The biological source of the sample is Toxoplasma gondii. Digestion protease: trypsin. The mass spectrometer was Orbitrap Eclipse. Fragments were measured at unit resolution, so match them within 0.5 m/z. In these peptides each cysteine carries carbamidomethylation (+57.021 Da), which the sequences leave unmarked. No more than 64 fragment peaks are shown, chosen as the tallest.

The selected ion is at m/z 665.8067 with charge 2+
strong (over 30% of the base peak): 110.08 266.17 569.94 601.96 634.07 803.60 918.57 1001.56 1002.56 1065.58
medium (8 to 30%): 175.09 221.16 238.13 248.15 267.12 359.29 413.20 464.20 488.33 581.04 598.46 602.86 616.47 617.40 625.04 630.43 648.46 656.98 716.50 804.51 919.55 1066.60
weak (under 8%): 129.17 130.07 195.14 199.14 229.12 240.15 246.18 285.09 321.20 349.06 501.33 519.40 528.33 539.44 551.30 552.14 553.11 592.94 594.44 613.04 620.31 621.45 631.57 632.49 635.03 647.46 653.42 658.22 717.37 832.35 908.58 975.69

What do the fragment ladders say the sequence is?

The precursor ion at m/z 665.8067 carries charge 2+, so its neutral mass is 1329.599 Da.

From a start of water plus a proton (19.018), the y ions read from the C-terminal end:
y1 175.09: +156.07 = R
y2 246.18: +71.09 = A
y3 359.29: +113.11 = L/I
y4 488.33: +129.04 = E
y5 617.40: +129.07 = E
y6 716.50: +99.10 = V
y7 803.60: +87.10 = S
y8 918.57: +114.97 = D
y9 1065.58: +147.01 = a gap consistent with F, or M(+15.99)
Intact peptide (MH+) less the final y ion: 265.03 = a gap consistent with H + K/Q

Here is the b series, read from the N-terminus and starting from a proton (1.007):
b? 129.17: +128.16 = a gap consistent with K/Q, or A + G
b? 266.17: +137.00 = H
b? 413.20: +147.03 = a gap consistent with F, or M(+15.99)
b? 528.33: +115.13 = D

So far the sequence reads {128.16}H{147.03}DSVEELAR, with masses in place of the unread parts. Read L as L or I.

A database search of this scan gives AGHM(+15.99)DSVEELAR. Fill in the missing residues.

AG weighs 128.059, for the gap of 128.16.
M(+15.99) weighs 147.035, for the gap of 147.03.
Its calculated mass is 1329.598 Da, and the precursor gives 1329.599.

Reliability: 99%
Matched peaks:
  175.09 y1
  246.18 y2
  359.29 y3
  488.33 y4
  617.40 y5
  716.50 y6
  803.60 y7
  918.57 y8
  1065.58 y9
  601.96 y10^2
  630.43 y11^2
  129.17 b2
  266.17 b3
  413.20 b4
  528.33 b5
  229.12 y2-NH3
  248.15 b3-H2O
  238.13 a3
  656.98 precursor-H2O^2
  110.08 H immonium
  717.37 y6 M+1
  804.51 y7 M+1
  919.55 y8 M+1
  1066.60 y9 M+1